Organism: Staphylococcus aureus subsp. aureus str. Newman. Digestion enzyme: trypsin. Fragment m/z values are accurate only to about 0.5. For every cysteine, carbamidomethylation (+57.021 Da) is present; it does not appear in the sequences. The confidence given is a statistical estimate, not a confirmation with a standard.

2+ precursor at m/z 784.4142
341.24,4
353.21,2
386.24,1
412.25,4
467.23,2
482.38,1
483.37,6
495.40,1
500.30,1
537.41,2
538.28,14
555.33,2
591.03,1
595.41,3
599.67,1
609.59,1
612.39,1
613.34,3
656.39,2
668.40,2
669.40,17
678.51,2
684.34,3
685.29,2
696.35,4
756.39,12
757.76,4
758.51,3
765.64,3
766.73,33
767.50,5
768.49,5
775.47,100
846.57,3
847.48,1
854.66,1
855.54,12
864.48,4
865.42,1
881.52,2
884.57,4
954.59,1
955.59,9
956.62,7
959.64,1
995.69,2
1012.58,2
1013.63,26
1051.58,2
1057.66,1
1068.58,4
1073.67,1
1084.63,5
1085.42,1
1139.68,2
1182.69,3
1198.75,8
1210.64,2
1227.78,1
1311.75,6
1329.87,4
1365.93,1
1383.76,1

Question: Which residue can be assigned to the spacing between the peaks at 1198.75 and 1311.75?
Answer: A gap of 113.00 fits leucine or isoleucine (L/I), residue mass 113.08.

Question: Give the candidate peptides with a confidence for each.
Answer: QQLNAGTSVWAAGVR[Label:13C(6)15N(4)]
Chance of being right: 0.99

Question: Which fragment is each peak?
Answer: y3 (341.24), y4 (412.25), b4-NH3 (467.23), y5 (483.37), b5-NH3 (538.28), b6-NH3 (595.41), y6 (669.40), b7-NH3 (696.35), y7 (768.49), parent-H2O++ (775.47), y8 (855.54), y10 (1013.63), b10-NH3 (1068.58), y11 (1084.63), b11-NH3 (1139.68), y12 (1198.75), y13 (1311.75), b14 (1383.76)

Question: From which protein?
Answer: Type II NADH:quinone oxidoreductase (SAV0941, Q99VE0), residues 252 to 266.

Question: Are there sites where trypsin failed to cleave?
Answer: No missed cleavages.

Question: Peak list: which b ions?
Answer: b14.

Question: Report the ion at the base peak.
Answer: m/z 775.47 represents parent-H2O++, namely the whole peptide after loss of water.